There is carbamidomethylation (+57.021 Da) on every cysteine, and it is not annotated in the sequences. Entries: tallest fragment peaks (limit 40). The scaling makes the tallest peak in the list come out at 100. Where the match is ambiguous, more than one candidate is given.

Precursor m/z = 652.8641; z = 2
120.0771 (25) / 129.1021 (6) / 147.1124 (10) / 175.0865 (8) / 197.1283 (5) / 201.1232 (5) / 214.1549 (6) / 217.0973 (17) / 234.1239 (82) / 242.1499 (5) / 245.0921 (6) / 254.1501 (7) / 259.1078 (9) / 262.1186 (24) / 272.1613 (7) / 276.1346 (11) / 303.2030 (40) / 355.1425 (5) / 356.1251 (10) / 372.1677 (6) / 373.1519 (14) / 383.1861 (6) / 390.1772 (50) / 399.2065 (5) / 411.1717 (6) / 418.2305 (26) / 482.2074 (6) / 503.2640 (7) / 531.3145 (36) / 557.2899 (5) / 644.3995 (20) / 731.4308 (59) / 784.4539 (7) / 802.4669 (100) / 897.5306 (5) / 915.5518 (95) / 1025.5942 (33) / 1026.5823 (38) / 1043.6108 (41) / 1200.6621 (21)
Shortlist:
1) NFQLASILDGVK, probability 0.99
Share of listed intensity explained: 85%
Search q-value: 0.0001
Stretches of unproven order: N1-F2, G10-V11
Peak labels:
147.1124: y(1) +K
303.2030: y(3) +GV
418.2305: y(4) +D
531.3145: y(5) +L
644.3995: y(6) +I
731.4308: y(7) +S
802.4669: y(8) +A
915.5518: y(9) +L
1043.6108: y(10) +Q
262.1186: b(2) +NF
390.1772: b(3) +Q
503.2640: b(4) +L
129.1021: y(1)-H2O
784.4539: y(8)-H2O
1025.5942: y(10)-H2O
1026.5823: y(10)-NH3
245.0921: b(2)-NH3
372.1677: b(3)-H2O
373.1519: b(3)-NH3
234.1239: a(2)
201.1232: internal SI
214.1549: internal QL-CO
242.1499: internal QL
254.1501: internal LAS-H2O
272.1613: internal LAS
276.1346: internal FQ

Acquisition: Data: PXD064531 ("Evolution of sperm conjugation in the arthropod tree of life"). Recorded for this sample: organism: Cuerna striata; material: spermatostyles (pooled from several males); extract: SDS-PAGE gel slice, in-gel tryptic digest; fraction: gel slice 3. Protease: trypsin. Spectrometer: Orbitrap Fusion Lumos.